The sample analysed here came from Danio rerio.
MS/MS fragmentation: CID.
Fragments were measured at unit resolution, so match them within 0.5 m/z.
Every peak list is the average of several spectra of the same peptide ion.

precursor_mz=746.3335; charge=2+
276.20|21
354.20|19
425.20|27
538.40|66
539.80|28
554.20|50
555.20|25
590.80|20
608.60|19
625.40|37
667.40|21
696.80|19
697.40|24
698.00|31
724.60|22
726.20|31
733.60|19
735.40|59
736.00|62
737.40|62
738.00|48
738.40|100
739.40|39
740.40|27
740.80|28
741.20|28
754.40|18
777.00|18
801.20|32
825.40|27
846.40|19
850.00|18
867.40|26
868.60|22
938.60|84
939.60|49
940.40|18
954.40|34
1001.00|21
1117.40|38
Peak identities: y2 (276.20) | y4 (538.40) | y5 (667.40) | y6 (738.40) | y7 (867.40) | y8 (938.60) | b3 (354.20) | b4 (425.20) | b5 (554.20) | b6 (625.40) | b7 (754.40) | b8 (825.40) | b9 (954.40) | b10 (1117.40) | precursor-H2O^2 (737.40) | b5+i (555.20) | y6+i (739.40) | y8+i (939.60)
Rank 1: Q[-17.0265]NQAEAEAEYVEK
Estimated probability: 99%
PTMs: cyclisation to pyroglutamate on Q1
Chemical formula: C63H94N16O26
Stretches of unproven order: Q1-Q3, E12-K13